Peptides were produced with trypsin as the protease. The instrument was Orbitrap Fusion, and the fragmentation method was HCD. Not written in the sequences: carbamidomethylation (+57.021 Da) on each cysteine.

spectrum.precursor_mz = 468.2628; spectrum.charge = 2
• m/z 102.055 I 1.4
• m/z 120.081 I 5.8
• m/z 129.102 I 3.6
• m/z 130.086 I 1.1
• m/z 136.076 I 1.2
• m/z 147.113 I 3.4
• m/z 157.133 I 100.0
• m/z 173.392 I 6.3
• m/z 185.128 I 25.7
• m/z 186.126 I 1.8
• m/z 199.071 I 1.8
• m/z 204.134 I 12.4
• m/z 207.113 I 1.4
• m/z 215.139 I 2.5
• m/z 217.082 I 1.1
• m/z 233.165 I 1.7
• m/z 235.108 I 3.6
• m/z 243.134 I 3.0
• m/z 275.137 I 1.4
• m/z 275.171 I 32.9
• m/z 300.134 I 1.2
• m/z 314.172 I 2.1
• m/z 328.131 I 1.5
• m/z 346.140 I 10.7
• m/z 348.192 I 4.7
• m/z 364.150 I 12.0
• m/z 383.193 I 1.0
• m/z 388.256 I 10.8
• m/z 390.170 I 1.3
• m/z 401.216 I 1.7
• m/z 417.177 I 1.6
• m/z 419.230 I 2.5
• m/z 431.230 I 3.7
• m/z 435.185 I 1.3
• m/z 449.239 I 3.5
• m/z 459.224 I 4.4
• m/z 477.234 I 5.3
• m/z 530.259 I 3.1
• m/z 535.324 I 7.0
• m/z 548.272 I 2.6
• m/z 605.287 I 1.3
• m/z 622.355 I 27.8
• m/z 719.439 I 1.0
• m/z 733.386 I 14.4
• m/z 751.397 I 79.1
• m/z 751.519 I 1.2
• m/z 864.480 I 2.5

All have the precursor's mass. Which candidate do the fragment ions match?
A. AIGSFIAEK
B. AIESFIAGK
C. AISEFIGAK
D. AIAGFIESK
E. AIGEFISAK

B fits best.

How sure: very strong, 99%
Identified fragments: y_1 = 147.113, y_2 = 204.134, y_3 = 275.171, y_4 = 388.256, y_5 = 535.324, y_6 = 622.355, y_7 = 751.397, y_8 = 864.480, b_2 = 185.128, b_3 = 314.172, b_5 = 548.272, y_1-H2O = 129.102, y_1-NH3 = 130.086, y_7-H2O = 733.386, b_4-H2O = 383.193, b_5-H2O = 530.259, a_2 = 157.133, int. ES-H2O = 199.071, int. SF-CO = 207.113, int. IE-CO = 215.139, int. ES = 217.082, int. SF = 235.108, int. IE = 243.134, int. ESF-H2O = 346.140, int. SFI = 348.192, int. ESF = 364.150, int. SFIA = 419.230, int. IESF = 477.234, E immonium = 102.055, F immonium = 120.081